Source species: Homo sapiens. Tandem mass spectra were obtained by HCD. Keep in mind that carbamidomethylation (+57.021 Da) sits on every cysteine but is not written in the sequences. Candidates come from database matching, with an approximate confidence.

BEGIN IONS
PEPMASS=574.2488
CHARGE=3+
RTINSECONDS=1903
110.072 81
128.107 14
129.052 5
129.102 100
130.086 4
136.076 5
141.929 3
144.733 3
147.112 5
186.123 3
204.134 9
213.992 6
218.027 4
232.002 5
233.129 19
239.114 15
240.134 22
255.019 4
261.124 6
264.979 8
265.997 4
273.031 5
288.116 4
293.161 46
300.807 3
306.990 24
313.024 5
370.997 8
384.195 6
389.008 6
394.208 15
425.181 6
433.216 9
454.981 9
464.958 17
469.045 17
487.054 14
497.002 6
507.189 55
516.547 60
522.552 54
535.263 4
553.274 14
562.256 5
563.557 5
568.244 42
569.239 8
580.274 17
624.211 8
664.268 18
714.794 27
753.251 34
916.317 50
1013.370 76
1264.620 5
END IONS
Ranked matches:
#1 [+42.0106]-IHTGEKPYECREC, toss-up, 50%
#2 [+42.0106]-LHTGEKPYECREC, toss-up, 50%
The sequence fits with Ile and with Leu.
Neutral mass: 1719.725 Da
Fragment ions (top candidate): 110.072 (imm. H), 1013.370 (y7+), 507.189 (y7++), 522.552 (y12+++), 916.317 (y6+), 293.161 (b2+), 568.244 (parent-H2O+++), 753.251 (y5+), 714.794 (y11++), 664.268 (y10++), 580.274 (b5+), 239.114 (internal HT), 394.208 (b3+), 128.107 (a1+), 433.216 (b4-H2O+), 624.211 (y4+), 562.256 (b5-H2O+), 136.076 (imm. Y), 288.116 (internal TGE)